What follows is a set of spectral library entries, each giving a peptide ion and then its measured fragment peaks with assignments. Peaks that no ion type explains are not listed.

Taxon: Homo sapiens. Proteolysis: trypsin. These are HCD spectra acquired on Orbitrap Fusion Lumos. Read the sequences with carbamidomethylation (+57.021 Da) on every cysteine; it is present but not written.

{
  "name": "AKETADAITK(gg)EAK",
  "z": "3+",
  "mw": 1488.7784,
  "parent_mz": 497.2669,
  "mz": [690.378, 687.325, 616.293, 589.334, 218.148, 147.112, 129.102],
  "ab": [1.00, 0.44, 0.16, 0.33, 0.16, 0.14, 0.40],
  "annotation": ["y5", "b7", "b6", "y4", "y2", "y1", "y1-H2O"]
}
Est. probability: 99%

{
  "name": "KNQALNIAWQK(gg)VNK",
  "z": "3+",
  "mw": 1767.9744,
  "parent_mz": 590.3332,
  "mz": [987.534, 916.506, 782.455, 730.423, 713.401, 669.371, 602.363, 442.242, 244.129, 159.091, 147.112],
  "ab": [0.42, 1.00, 0.39, 0.29, 0.29, 0.65, 0.32, 0.23, 0.84, 0.45, 0.23],
  "annotation": ["y7", "y6", "b7", "y5", "y5-NH3", "b6", "y4", "b4", "y2-NH3", "imm W", "y1"]
}
Est. probability: 95%